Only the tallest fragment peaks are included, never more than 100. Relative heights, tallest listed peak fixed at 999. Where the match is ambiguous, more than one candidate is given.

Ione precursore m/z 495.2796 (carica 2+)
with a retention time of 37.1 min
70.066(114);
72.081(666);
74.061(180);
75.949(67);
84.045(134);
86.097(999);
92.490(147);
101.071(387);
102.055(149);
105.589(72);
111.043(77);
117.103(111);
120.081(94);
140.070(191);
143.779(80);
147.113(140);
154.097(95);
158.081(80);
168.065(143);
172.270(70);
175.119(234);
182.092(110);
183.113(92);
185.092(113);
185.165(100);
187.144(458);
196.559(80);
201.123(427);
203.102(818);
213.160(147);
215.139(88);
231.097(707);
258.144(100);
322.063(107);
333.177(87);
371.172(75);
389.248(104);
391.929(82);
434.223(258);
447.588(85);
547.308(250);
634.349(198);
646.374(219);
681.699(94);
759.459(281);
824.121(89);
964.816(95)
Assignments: 72.081 immonium V; 74.061 a(1); 84.045 immonium E-H2O; 86.097 immonium L/I; 102.055 immonium E; 147.113 y(1); 185.165 internal IV-CO; 187.144 internal IT-CO; 203.102 a(2); 213.160 internal IV; 215.139 internal IT; 231.097 b(2); 258.144 y(2)-H2O; 333.177 y(3); 434.223 y(4); 547.308 y(5); 646.374 y(6); 759.459 y(7)
Shortlist: {"TEIVITGEK": "99%"}
Precursor error: +0.6 ppm
Share of listed intensity explained: 61%
From protein: Vigilin (HDLBP, A0A671VJ82)
Residues: 270-278
Taxon: Sparus aurata
Observed mass: 988.545 Da

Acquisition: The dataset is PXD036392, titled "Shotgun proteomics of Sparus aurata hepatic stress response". The sample is from Sparus aurata. Sample conditions: material: liver; trial: overcrowding; time: 54 days. The enzyme used for digestion was trypsin. The instrument in this experiment was Q Exactive.